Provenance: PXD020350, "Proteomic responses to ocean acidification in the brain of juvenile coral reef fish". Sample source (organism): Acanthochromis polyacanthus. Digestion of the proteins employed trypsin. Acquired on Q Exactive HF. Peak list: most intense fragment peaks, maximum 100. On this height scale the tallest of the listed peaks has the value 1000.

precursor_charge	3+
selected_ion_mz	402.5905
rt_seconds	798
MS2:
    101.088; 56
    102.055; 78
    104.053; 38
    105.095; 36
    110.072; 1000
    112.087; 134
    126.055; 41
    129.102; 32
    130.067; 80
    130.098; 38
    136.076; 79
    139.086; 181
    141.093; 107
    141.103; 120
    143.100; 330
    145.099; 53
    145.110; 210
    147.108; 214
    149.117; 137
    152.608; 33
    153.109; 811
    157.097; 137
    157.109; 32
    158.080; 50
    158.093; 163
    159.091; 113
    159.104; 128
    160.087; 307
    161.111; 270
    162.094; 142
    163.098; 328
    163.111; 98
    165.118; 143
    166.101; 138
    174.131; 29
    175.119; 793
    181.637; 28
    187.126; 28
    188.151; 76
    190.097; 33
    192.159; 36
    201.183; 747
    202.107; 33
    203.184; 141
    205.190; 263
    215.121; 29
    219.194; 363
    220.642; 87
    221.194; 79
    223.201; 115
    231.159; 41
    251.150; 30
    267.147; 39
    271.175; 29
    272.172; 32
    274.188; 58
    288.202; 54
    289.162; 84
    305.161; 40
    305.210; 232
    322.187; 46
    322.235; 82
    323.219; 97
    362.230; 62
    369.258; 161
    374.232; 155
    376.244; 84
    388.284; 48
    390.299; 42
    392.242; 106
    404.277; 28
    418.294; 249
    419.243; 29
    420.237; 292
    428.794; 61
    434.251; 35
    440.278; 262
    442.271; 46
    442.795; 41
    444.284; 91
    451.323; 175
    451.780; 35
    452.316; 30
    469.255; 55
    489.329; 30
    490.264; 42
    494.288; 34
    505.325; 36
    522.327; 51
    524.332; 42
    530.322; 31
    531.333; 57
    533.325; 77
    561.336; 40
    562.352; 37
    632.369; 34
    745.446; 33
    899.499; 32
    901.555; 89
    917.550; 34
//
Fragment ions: 175.12: y1 | 288.20: y2 | 561.34: y5 | 632.37: y6 | 745.45: y7 | 231.16: b1^2+ | 323.22: b3^2+ | 157.11: y1-H2O | 158.09: y1-NH3 | 271.18: y2-NH3 | 369.26: y3-H2O | 112.09: imm. R-NH3 | 305.21: intact tag
Ranking:
1) [+304.2054]-RLASSVLR - 0.90
PTMs: an iTRAQ 8-plex tag on the N-terminus
Calculated mass: 1204.7559 Da
Explained intensity: 15%
Order not fixed by the main ion series: S4-V6